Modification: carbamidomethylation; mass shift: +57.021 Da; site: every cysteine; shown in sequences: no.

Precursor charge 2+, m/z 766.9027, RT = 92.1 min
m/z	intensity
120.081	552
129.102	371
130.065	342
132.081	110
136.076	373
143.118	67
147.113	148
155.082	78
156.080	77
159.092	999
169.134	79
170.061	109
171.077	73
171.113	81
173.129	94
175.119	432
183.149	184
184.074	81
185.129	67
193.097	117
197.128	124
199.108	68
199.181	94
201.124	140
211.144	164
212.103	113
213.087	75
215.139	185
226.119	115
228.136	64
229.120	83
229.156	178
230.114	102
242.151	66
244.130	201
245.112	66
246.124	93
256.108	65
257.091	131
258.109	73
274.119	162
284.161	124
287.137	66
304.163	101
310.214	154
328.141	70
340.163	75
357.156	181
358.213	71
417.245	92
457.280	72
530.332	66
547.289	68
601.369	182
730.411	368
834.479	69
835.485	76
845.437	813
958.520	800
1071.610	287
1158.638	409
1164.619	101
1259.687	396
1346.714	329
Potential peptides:
- WSTSLIDEALLER, probability 99%
Mods: none; Calculated monoisotopic mass: 1531.7882 Da; Precursor error: +1.7 ppm; Share of listed intensity explained: 53%; Cleavages seen: 12 of 12; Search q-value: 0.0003; Protein: tryptophan--tRNA ligase (WRS1, A0ABP0CZJ3); Protein positions: 48-60; Precursor neutral mass: 1531.791 Da; Stretches of unproven order: none
What each peak is: {"imm(W)": 159.092, "int SL-CO": 173.129, "y1+": 175.119, "int AL": 185.129, "int SL": 201.124, "int ID": 229.120, "a2+": 246.124, "b2-H2O+": 256.108, "b2+": 274.119, "y2-NH3+": 287.137, "y2+": 304.163, "b3-H2O+": 357.156, "y3+": 417.245, "y4+": 530.332, "y5+": 601.369, "y6+": 730.411, "y7+": 845.437, "y8+": 958.520, "y9+": 1071.610, "y10+": 1158.638, "y11+": 1259.687, "y12+": 1346.714}

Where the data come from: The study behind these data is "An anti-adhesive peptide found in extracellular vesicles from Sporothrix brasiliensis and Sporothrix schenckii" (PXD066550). The sample is from Sporothrix sp. Proteolysis was carried out with trypsin. The peptide ions were fragmented by HCD; the mass spectrometer was Orbitrap Exploris 480.